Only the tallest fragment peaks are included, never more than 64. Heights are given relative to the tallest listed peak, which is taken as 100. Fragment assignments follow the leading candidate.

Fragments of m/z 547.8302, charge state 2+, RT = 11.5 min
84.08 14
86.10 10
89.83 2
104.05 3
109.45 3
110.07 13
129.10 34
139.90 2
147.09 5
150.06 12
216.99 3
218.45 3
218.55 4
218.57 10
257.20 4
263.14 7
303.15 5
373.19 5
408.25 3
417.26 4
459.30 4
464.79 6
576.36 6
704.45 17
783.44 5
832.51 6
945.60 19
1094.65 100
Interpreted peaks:
150.06 → y1
263.14 → y2
576.36 → b4
704.45 → b5
832.51 → b6
945.60 → b7
373.19 → y3-H2O
303.15 → b2-NH3
408.25 → b6-NH3 2+
464.79 → b7-NH3 2+
1094.65 → precursor
84.08 → immonium K-NH3
86.10 → immonium L/I
104.05 → immonium M
Likeliest peptide: YRKKKQLM
Estimated confidence: secure, 98%
Molecular formula: C49H87N15O11S | Theoretical neutral mass: 1093.6430 Da | Error: +2.6 ppm | Share of listed intensity explained: 70% | Bond coverage: 4 of 7 | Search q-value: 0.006 | Taxon: Homo sapiens | Observed mass: 1093.646 Da | Order taken from the database: Y1-K4

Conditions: The sample derives from Homo sapiens. Conditions of this sample: extract: MHC class I immunoprecipitated peptides. The spectra come from peptides that were not subjected to protease digestion. Which instrument? orbitrap.